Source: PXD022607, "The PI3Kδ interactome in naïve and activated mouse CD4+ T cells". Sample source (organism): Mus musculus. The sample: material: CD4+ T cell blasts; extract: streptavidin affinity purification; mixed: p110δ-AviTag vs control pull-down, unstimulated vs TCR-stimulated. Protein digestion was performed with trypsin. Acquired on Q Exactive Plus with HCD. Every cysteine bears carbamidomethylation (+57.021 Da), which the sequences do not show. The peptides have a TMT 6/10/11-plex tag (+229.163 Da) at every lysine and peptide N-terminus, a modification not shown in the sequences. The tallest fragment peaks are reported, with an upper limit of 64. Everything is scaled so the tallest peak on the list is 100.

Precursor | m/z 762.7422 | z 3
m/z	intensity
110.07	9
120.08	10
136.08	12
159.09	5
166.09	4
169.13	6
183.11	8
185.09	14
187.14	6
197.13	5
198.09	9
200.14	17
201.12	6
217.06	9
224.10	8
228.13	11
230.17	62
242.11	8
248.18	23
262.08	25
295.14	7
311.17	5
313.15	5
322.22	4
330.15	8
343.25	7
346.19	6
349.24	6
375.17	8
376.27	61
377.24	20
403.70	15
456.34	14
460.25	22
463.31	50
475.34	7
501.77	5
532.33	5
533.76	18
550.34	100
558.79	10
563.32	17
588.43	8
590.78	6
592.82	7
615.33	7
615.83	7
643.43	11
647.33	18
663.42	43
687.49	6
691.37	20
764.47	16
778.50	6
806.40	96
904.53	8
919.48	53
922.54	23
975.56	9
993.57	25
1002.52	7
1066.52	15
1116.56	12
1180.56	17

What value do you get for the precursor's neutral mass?
2285.205 Da, calculated as (m/z − 1.00728) × 3.

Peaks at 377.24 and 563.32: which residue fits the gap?
The distance between the peaks is 186.08, which fits the residue mass of tryptophan (W), 186.08.

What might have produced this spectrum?
FWQDLM[Oxidation]NIAGTTLSSK
Certainty: 0.99
Also possible: none in contention

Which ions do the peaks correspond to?
- 376.27: y1
- 463.31: y2
- 550.34: y3
- 663.42: y4
- 764.47: y5
- 922.54: y7
- 993.57: y8
- 377.24: b1
- 563.32: b2
- 691.37: b3
- 806.40: b4
- 919.48: b5
- 1066.52: b6
- 1180.56: b7
- 532.33: y3-H2O
- 904.53: y7-H2O
- 975.56: y8-H2O
- 1002.52: b6-CH4SO
- 1116.56: b7-CH4SO
- 349.24: a1
- 183.11: LS-H2O internal
- 200.14: NI-CO internal
- 201.12: LS internal
- 228.13: NI internal
- 262.08: M[Oxidation]N internal
- 375.17: LM[Oxidation]N internal
- 120.08: Imm-F
- 159.09: Imm-W
- 230.17: intact tag

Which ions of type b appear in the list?
b1, b2, b3, b4, b5, b6 and b7.